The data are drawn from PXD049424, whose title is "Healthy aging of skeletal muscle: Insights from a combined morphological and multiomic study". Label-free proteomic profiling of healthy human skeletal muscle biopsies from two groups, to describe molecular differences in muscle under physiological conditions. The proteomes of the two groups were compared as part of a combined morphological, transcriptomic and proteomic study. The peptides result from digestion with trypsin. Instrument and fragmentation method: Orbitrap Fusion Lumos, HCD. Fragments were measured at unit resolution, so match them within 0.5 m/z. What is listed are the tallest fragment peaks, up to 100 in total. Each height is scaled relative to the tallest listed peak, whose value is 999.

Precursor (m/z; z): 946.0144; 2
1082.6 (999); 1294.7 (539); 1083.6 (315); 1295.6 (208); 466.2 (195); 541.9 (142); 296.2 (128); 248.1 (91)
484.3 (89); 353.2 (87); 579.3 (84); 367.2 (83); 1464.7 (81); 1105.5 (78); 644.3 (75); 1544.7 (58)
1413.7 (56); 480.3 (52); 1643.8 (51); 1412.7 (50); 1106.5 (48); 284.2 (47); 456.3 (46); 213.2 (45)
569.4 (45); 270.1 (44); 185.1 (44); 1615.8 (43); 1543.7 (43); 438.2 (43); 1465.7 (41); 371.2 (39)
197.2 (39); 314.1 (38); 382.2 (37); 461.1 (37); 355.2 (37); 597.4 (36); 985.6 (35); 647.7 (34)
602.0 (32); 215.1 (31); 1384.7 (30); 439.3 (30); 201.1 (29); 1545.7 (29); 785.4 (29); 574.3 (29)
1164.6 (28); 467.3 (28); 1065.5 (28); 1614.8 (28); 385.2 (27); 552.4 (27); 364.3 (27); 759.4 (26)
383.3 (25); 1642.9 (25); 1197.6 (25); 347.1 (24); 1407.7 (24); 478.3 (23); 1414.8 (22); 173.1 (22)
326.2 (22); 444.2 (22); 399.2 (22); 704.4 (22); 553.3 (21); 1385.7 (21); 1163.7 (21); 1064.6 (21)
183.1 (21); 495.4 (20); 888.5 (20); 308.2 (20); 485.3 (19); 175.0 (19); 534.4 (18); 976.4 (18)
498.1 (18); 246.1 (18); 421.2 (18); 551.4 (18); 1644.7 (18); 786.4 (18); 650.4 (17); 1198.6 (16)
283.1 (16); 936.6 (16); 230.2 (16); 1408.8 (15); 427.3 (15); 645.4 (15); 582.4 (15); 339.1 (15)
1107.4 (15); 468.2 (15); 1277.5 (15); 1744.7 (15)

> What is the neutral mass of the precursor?
In daltons, 1890.014, from (m/z − 1.00728) × 2.

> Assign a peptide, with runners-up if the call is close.
LTVLGLPDPPEDAEVVAR (99%)

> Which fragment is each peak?
b2-H2O (197.2); b2 (215.1); y2 (246.1); b3-H2O (296.2); b3 (314.1); y4 (444.2); a5 (456.3); b5-H2O (466.2); b5 (484.3); b5 iso1 (485.3); y10(2+) (541.9); a6 (569.4); b6-H2O (579.3); b6 (597.4); y6 (644.3); y6 iso1 (645.4); y13(2+) (704.4); y7 (759.4); y10-H2O (1064.6); y10-NH3 (1065.5); y10 (1082.6); y10 iso1 (1083.6); y11 (1197.6); y11 iso1 (1198.6); y12 (1294.7); y12 iso1 (1295.6); y13 (1407.7); y13 iso1 (1408.8); y14 (1464.7); y14 iso1 (1465.7)